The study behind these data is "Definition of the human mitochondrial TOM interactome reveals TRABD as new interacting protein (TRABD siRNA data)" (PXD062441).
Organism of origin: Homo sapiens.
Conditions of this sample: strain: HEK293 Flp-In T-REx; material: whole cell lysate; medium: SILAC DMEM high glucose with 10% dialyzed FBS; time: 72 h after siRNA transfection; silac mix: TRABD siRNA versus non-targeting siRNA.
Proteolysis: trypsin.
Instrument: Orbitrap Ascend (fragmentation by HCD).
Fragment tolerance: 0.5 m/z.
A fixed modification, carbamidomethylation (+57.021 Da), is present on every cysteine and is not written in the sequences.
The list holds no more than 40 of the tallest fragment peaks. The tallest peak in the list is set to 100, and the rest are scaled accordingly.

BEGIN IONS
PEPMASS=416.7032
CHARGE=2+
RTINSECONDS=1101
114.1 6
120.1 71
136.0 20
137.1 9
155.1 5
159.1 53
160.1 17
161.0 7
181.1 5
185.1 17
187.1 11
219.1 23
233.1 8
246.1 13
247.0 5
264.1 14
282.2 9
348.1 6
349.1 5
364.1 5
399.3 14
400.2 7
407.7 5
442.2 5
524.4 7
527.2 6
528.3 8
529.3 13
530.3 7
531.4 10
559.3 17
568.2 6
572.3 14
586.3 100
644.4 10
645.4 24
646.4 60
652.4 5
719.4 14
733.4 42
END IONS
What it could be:
- VFGSCPR(+10.01) (99%)
Modifications: a heavy SILAC label on R7; Monoisotopic mass: 831.3937 Da; Precursor mass error: -2.2 ppm; Explained intensity: 43%; Backbone bonds with an ion: 6 of 6; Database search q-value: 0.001; From protein: Proteasome assembly chaperone 1 (PSMG1, O95456); Location: 153-159; Protein's organism: Homo sapiens; Measured neutral mass: 831.392 Da
Marked peaks:
- y5+, 586.3
- imm F, 120.1
- y6+, 733.4
- a2+, 219.1
- y1+, 185.1
- y4+, 529.3
- y2+, 282.2
- y5-H2O+, 568.2
- y3+, 442.2
- parent-H2O++, 407.7